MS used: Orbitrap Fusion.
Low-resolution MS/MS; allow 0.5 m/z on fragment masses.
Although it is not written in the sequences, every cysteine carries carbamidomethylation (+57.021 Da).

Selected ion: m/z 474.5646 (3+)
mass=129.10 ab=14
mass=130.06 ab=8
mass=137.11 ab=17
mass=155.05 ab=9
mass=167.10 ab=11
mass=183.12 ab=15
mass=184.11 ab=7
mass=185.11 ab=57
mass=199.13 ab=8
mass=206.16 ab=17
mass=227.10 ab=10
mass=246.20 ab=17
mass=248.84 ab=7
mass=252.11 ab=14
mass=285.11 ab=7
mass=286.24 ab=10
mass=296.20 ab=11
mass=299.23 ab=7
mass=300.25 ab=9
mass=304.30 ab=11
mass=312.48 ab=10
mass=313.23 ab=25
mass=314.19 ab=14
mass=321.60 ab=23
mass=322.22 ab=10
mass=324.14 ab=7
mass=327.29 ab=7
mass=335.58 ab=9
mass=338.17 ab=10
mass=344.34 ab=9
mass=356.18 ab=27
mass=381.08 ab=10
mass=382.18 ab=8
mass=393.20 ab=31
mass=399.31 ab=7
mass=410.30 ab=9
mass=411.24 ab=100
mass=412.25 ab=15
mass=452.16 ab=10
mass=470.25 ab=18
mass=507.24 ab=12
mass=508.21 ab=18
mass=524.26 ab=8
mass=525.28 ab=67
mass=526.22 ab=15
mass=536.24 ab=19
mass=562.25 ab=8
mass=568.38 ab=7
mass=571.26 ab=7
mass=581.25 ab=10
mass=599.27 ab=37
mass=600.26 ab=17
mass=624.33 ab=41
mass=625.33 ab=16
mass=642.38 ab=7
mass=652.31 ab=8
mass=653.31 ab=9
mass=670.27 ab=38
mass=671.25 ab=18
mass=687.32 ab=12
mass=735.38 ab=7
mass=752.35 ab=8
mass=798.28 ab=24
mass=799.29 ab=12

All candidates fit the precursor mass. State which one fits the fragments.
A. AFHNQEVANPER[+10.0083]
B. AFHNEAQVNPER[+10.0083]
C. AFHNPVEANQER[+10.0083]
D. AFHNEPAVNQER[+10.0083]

Choice B, AFHNEAQVNPER[+10.0083]. b and y ions matched: 9 for A, 16 for B, 4 for C and 7 for D.

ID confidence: confident, 99%
Peak annotations:
y1-H2O 167.10
y1 185.11
y3²⁺ 206.16
y2-H2O 296.20
b5²⁺ 300.25
y2 314.19
b6²⁺ 335.58
b3-H2O 338.17
b3 356.18
y3-H2O 393.20
y3 411.24
b4 470.25
y4-H2O 507.24
y4-NH3 508.21
y4 525.28
y4 iso1 526.22
a5 571.26
b5-H2O 581.25
b5 599.27
b5 iso1 600.26
y5 624.33
y5 iso1 625.33
b6-H2O 652.31
b6 670.27
b6 iso1 671.25
y6-NH3 735.38
y6 752.35
b7 798.28
b7 iso1 799.29